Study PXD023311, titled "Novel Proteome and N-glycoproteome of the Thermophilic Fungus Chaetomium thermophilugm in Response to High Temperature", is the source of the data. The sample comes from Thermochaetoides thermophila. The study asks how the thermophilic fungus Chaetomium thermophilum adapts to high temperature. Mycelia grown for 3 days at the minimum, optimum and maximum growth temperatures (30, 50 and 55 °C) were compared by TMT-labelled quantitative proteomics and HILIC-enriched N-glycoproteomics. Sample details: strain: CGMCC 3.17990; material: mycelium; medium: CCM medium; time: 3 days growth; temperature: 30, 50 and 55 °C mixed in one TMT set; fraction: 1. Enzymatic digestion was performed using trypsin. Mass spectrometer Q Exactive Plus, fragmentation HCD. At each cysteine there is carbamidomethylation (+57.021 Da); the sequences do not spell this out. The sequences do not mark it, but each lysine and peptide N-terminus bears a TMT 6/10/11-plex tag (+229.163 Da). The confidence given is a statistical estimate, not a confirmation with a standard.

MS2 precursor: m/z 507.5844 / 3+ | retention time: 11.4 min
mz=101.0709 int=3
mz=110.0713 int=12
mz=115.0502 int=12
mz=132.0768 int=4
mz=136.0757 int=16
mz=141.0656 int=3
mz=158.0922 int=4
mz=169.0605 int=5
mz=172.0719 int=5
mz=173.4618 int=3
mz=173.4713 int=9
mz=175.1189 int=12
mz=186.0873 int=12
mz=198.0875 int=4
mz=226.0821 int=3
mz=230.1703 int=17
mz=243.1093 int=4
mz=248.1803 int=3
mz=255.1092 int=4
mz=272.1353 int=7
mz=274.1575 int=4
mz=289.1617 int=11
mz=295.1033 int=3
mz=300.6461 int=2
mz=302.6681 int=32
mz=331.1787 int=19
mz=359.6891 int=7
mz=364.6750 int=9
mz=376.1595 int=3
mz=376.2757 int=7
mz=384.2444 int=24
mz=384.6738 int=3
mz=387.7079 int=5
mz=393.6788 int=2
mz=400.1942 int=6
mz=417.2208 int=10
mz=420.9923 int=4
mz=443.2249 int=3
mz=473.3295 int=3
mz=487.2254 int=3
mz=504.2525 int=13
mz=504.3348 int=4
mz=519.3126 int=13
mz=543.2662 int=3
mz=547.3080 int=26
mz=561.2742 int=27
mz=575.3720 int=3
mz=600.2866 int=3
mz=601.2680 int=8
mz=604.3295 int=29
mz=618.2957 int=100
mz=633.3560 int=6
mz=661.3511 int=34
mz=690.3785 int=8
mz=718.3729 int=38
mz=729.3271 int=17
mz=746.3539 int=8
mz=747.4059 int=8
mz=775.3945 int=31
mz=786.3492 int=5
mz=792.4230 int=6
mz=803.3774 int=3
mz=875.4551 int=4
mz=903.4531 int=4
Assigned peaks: 175.12 is y1, 289.16 is y2, 417.22 is y3, 504.25 is y4, 561.27 is y5, 618.30 is y6, 746.35 is y7, 803.38 is y8, 384.24 is b2, 547.31 is b3, 604.33 is b4, 661.35 is b5, 718.37 is b6, 775.39 is b7, 903.45 is b8, 158.09 is y1-17, 272.14 is y2-17, 400.19 is y3-17, 487.23 is y4-17, 543.27 is y5-18, 600.29 is y6-18, 601.27 is y6-17, 300.65 is y6-18^2, 729.33 is y7-17, 364.68 is y7-18^2, 786.35 is y8-17, 393.68 is y8-17^2, 519.31 is a3, 633.36 is a5, 690.38 is a6, 875.46 is a8, 115.05 is internal GG, 172.07 is internal GGG, 186.09 is internal GQ, 243.11 is internal QN, 101.07 is immonium Q, 136.08 is immonium Y, 230.17 is cleaved tag
Suggested sequence: PGYGGGGQGGSQNR
Match confidence: confident
Calculated monoisotopic mass: 1519.7331 Da; Error: -1.1 ppm; Share of listed intensity explained: 77%; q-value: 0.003; Species: Chaetomium thermophilum